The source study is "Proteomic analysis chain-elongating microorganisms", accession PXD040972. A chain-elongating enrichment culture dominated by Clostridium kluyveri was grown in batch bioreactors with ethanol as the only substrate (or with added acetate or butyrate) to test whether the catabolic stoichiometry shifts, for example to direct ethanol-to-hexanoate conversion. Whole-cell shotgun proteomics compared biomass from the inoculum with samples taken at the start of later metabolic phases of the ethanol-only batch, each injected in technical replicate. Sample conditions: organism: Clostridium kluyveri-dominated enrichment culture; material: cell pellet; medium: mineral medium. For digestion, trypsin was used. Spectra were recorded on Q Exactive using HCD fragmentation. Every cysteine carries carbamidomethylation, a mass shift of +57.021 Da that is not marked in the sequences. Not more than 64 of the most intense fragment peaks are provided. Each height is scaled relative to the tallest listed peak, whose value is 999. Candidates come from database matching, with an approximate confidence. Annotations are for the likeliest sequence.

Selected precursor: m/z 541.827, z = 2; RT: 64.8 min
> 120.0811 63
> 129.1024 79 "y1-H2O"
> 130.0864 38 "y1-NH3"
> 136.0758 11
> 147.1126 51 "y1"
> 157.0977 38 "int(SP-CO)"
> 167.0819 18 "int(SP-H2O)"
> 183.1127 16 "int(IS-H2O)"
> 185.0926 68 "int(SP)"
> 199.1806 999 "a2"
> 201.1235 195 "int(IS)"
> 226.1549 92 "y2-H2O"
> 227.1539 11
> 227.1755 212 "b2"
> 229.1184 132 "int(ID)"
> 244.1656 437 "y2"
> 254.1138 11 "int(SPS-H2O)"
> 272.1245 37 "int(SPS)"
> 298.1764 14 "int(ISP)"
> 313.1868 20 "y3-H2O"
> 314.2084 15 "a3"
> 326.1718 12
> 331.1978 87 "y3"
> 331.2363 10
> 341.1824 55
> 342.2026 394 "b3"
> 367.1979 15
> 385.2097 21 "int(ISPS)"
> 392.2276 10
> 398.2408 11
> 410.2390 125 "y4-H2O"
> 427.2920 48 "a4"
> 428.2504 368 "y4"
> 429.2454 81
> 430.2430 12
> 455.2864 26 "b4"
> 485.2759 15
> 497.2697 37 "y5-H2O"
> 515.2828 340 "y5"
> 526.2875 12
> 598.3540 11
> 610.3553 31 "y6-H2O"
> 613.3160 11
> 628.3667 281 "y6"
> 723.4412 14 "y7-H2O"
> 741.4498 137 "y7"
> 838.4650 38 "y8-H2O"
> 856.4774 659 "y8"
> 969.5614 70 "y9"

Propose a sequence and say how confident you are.
LIDIISPSPK
Confidence: confident
Not ruled out: nothing close

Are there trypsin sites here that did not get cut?
No missed cleavages.

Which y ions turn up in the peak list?
y1, y2, y3, y4, y5, y6, y7, y8 and y9.

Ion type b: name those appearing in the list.
b2, b3 and b4.

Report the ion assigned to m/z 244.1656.
m/z 244.1656 is due to y2, that is, the last 2 residues (PK), charge 1+.